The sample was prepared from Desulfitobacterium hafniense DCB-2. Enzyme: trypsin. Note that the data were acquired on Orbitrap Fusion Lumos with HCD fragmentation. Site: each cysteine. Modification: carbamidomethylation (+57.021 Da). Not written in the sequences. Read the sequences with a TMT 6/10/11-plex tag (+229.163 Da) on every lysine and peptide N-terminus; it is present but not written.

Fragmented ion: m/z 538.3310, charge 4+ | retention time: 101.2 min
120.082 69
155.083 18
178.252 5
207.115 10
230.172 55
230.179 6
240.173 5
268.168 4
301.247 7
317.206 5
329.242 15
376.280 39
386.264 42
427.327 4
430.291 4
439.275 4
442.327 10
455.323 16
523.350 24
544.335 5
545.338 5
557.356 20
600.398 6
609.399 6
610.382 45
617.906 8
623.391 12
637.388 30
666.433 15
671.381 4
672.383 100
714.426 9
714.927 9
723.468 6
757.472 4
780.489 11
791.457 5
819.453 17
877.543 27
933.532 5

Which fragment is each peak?
imm(F) = 120.082 | internal PG = 155.083 | cleaved tag = 230.172 | internal PGI = 268.168 | a1 = 301.247 | b1 = 329.242 | y1 = 376.280 | internal PK-28 = 427.327 | y6^2+ = 439.275 | b2 = 442.327 | internal PK = 455.323 | y2 = 523.350 | b3 = 557.356 | y7-17^2+ = 609.399 | y3 = 610.382 | y7^2+ = 617.906 | b7^2+ = 637.388 | y8^2+ = 666.433 | b4 = 672.383 | b9^2+ = 714.426 | b9^2+ M+1 = 714.927 | y4 = 723.468 | y5 = 780.489 | a5 = 791.457 | b5 = 819.453 | y6 = 877.543

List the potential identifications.
VIDDFPKPGISFK
Probability: 0.99

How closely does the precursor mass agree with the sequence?
The error is +9.0 ppm, given a calculated m/z of 538.3262.